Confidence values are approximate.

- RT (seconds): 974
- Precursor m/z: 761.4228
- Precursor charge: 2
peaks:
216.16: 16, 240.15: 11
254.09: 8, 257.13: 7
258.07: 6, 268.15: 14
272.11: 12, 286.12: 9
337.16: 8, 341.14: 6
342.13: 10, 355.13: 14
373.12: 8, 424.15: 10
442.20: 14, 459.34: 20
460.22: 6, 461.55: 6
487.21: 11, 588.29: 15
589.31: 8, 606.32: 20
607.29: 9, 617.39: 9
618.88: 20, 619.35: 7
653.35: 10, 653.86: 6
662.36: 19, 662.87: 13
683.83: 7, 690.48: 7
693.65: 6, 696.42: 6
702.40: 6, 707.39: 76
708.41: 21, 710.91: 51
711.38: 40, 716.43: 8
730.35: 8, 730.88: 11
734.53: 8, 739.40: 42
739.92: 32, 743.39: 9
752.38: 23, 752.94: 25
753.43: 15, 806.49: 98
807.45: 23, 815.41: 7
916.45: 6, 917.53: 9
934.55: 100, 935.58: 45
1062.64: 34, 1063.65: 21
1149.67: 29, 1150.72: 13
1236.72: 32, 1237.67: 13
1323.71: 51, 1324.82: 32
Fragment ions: 459.34 is y4, 606.32 is y5 +F, 707.39 is y6 +T, 806.49 is y7 +V, 934.55 is y8 +K, 1062.64 is y9 +K, 1149.67 is y10 +S, 1236.72 is y11 +S, 618.88 is y11(2+), 1323.71 is y12 +S, 662.36 is y12(2+), 710.91 is y13(2+) +P, 286.12 is b3 +TPS, 373.12 is b4 +S, 460.22 is b5 +S, 588.29 is b6 +K, 716.43 is b7 +K, 815.41 is b8 +V, 617.39 is b12(2+), 272.11 is y2-NH3, 690.48 is y6-NH3, 917.53 is y8-NH3, 653.35 is y12-H2O(2+), 268.15 is b3-H2O, 355.13 is b4-H2O, 442.20 is b5-H2O or y4-NH3, 752.38 is precursor-H2O(2+), 607.29 is y5 isotope, 708.41 is y6 isotope, 807.45 is y7 isotope, 935.58 is y8 isotope, 1150.72 is y10 isotope, 1237.67 is y11 isotope, 1324.82 is y12 isotope
Top hit: TPSSSKKVTFGLNR
Probability: 0.99
Precursor mass error: -0.0 ppm; Intensity explained: 70%; Bonds covered: 11 of 13; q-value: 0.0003; From protein: Ribosomal RNA processing protein 1 homolog B (RRP1B, Q14684); Organism: Homo sapiens; Precursor neutral mass: 1520.831 Da; Stretches of unproven order: G11-L12, N13-R14

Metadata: Material from Homo sapiens was analysed. The sample: strain: HEK293A; material: cells; genotype: co-transfected NTD-RRP1B and CTD-PP1g split TurboID; treatment: biotin labeling; time: 4 h biotin labeling; extract: streptavidin affinity purification, on-bead digestion. Digest: trypsin. MS2 spectra: HCD, acquired on LTQ Orbitrap. Fragment masses are of low resolution, good to about 0.5 m/z.